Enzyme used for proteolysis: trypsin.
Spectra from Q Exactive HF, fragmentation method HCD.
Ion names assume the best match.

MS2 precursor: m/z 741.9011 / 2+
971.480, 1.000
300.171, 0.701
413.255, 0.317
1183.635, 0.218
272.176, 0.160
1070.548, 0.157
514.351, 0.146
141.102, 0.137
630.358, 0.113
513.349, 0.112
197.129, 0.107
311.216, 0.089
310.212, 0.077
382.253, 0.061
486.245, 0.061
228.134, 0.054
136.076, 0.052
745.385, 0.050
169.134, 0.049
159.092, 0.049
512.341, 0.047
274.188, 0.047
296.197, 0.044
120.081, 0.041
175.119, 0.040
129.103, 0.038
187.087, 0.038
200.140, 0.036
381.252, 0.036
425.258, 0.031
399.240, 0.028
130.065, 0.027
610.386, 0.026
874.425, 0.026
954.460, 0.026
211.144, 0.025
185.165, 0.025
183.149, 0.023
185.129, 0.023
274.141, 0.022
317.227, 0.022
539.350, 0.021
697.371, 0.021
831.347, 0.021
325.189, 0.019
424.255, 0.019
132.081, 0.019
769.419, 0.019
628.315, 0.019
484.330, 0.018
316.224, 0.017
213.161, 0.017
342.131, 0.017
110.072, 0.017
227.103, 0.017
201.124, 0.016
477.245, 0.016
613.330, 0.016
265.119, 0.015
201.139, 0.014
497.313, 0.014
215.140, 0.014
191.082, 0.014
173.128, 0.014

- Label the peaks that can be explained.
  175.119,y1
274.188,y2
630.358,y5
745.385,y6
874.425,y7
971.480,y8
486.245,y8++
1070.548,y9
1183.635,y10
300.171,b2
413.255,b3
613.330,y5-NH3
954.460,y8-NH3
272.176,a2
169.134,int VP-CO
185.165,int LV-CO
197.129,int VP
200.140,int IN-CO
213.161,int LV
227.103,int PE
228.134,int IN
310.212,int LVP
342.131,int PED
399.240,int WLV
159.092,imm W

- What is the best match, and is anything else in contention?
  IWLVPEDINEVR, 0.99

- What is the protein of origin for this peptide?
  Fimbrin (SAC6, P32599), residues 615 to 626.